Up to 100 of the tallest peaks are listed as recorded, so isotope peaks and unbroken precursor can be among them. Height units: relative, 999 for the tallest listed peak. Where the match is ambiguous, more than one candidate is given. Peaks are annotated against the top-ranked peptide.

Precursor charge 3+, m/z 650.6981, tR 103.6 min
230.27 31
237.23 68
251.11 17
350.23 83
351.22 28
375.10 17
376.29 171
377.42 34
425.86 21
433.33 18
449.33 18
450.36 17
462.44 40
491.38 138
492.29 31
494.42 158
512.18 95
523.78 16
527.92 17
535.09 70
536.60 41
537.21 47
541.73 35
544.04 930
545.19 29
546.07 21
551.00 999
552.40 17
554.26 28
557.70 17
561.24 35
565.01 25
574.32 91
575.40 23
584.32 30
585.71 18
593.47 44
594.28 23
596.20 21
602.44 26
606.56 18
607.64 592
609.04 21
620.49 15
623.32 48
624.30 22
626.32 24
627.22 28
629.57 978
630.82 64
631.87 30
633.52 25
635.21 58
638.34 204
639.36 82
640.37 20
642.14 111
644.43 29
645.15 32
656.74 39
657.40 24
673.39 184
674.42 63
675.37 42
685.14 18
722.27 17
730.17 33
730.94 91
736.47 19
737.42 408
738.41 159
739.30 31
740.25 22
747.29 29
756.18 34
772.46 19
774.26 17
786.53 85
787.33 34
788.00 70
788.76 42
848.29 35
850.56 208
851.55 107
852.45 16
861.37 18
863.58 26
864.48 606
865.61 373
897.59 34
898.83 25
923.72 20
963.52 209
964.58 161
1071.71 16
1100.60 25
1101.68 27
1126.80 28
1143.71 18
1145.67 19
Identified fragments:
y1	376.29
y2	491.38
y3	638.34
y4	737.42
y5	850.56
y6++	494.42
y7++	544.04
b6	864.48
b7	963.52
b8	1100.60
b8++	551.00
b9++	607.64
y1 13C	377.42
y2 13C	492.29
y3 13C	639.36
y4 13C	738.41
y5 13C	851.55
b6 13C	865.61
b7 13C	964.58
Suggested sequence: (+229.16)-FGTITDVHIVM(+15.99)DK(+229.16)
Estimated confidence: 99%
Modified residues: a TMT 6/10/11-plex tag on the N-terminus, oxidation on M11 and a TMT 6/10/11-plex tag on K13 | Elemental formula: C82[13C]8H146N18[15N]2O25S | Precursor mass error: +1.4 ppm | Intensity explained: 59% | Bond coverage: 7 of 12 | Protein's organism: Paratrimastix pyriformis | Observed mass: 1949.072 Da | Order not shown by the fragments: F1-D6

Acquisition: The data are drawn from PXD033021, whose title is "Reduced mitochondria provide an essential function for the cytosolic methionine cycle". The biological material was derived from Paratrimastix pyriformis. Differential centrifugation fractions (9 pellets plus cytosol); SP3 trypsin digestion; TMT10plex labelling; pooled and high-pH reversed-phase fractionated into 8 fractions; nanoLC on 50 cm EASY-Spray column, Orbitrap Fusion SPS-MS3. Sample details: material: cells; tmt channels: differential centrifugation subcellular fractions (LOPIT). Digest: trypsin. The measurements used Orbitrap Fusion as the mass spectrometer and CID for fragmentation. Fragment tolerance: 0.5 m/z.